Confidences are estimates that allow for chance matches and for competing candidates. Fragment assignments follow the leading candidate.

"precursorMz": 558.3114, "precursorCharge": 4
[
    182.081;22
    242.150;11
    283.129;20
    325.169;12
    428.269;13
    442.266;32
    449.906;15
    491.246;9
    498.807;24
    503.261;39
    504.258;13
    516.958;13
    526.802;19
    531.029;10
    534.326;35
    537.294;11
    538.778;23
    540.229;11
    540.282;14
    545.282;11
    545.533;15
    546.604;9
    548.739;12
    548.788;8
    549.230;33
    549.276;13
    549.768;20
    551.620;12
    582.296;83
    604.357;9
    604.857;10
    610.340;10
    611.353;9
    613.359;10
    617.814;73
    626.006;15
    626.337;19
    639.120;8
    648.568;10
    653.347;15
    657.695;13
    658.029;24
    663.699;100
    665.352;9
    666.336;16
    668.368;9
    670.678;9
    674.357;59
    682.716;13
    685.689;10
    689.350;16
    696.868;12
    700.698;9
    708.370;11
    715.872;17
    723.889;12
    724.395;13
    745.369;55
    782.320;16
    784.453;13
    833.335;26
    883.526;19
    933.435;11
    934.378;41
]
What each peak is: 663.699 is y19^3; 582.296 is y11^2; 617.814 is y12^2; 674.357 is y13^2; 503.261 is y9^2; 534.326 is b10^2; 442.266 is b4; 498.807 is b9^2; 538.778 is y10^2; 626.337 is y18^3+i; 883.526 is b8; 449.906 is y13^3; 626.006 is y18^3; 724.395 is y14^2+i; 784.453 is b7; 723.889 is y14^2; 242.150 is b2; 604.857 is b12-18^2+i; 613.359 is b12^2; 665.352 is y13-18^2; 604.357 is b12-18^2
Interpretation: LQLSDKVVIASAGM[Oxidation]QADRKAL
Confidence in the match: 90%
Formula: C95H168N28O31S
Monoisotopic mass: 2229.2151 Da
Explained intensity: 49%
Cleavages seen: 9 of 20
Protein match: Proteasome subunit beta (CHLRE_26g756797v5, A0A2K3CN11)
Protein positions: 73-93
Organism: Chlamydomonas reinhardtii
Neutral mass: 2229.216 Da
Specificity: one end was not made by the enzyme

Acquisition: The material is from Chlamydomonas reinhardtii. Recorded for this sample: run type: fraction series; strain: UTEX 90; material: whole-cell native extract; treatment: DSSO crosslinking (0.5 mM, 1 hour); extract: size exclusion chromatography fraction of native extract; fraction: SEC fraction 16. Digestion: chymotrypsin. Spectra from Orbitrap Fusion Lumos, fragmentation method CID.